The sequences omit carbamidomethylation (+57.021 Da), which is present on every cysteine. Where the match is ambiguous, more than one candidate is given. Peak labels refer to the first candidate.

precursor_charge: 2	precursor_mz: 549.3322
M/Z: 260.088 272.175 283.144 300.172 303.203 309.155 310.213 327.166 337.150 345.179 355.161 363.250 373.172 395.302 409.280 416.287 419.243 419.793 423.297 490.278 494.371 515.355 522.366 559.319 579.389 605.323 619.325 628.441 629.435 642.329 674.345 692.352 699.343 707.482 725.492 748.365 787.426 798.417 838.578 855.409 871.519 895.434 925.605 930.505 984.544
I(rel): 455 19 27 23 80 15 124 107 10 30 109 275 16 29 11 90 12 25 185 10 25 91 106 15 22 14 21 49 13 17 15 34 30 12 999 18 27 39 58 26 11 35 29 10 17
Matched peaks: 303.203 [y3 +VGK] | 416.287 [y4 +L] | 515.355 [y5 +V] | 628.441 [y6 +I] | 725.492 [y7 +P] | 363.250 [y7++] | 838.578 [y8 +L] | 419.793 [y8++] | 925.605 [y9 +S] | 260.088 [b3 +DGS] | 373.172 [b4 +L] | 355.161 [b4-H2O] | 345.179 [a4] | 310.213 [int PIV] | 423.297 [int LPIV] | 522.366 [int PIVLV] | 579.389 [int PIVLVG]
Suggested sequence: DGSLPIVLVGK (0.99)
Modifications: none; Formula: C50H88N12O15; Intensity explained: 81%; Bond coverage: 7 of 10; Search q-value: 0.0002; Species: Myxococcus xanthus; Measured neutral mass: 1096.650 Da; Specificity: one end was not made by the enzyme

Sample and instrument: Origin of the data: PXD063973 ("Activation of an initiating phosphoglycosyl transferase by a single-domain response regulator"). Organism of origin: Myxococcus xanthus DK 1622. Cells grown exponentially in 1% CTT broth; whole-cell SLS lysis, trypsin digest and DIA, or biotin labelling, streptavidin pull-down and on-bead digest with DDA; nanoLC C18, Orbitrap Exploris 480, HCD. Conditions of this sample: strain: DK1622 background; material: cells. Cleavage enzyme: trypsin. For these measurements the instrument was Orbitrap Exploris 480 and fragmentation was done by HCD.